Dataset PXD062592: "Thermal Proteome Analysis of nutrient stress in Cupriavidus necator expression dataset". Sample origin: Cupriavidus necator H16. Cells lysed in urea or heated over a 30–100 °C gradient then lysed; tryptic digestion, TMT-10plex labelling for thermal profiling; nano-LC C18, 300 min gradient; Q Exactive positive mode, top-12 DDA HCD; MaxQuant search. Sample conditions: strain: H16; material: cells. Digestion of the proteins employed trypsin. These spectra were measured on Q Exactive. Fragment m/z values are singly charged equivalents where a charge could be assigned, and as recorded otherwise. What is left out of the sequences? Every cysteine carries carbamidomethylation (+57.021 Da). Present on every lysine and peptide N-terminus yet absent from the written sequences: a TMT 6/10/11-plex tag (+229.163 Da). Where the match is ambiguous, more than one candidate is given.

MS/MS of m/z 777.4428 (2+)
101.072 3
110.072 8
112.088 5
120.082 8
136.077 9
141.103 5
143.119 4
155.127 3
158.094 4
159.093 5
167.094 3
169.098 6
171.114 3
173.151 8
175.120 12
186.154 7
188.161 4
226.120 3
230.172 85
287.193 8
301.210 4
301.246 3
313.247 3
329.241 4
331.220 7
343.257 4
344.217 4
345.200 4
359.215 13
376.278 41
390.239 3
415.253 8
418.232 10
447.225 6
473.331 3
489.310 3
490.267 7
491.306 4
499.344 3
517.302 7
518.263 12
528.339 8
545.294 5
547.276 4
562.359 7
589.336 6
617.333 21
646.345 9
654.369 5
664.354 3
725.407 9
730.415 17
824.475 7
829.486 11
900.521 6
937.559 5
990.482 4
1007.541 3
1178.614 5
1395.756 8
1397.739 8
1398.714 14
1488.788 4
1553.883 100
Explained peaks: p at 1553.883; intact tag at 230.172; y1 at 376.278; b4 at 617.333; b5 at 730.415; b3 at 518.263; b6 at 829.486; imm Y at 136.077; y4 at 725.407; b1 at 287.193; y5 at 824.475; a3 at 490.267; b2 at 447.225; b7 at 900.521; a4 at 589.336; y3 at 654.369; b9 at 1178.614; y6 at 937.559; y2 at 491.306
Possible identities:
1) GCAVLVAYDK (prob. 99%)
Elemental formula: C64[13C]8H118N14[15N]2O19S
Calculated mass: 1552.8689 Da
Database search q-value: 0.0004
Neutral mass: 1552.871 Da
Order taken from the database: none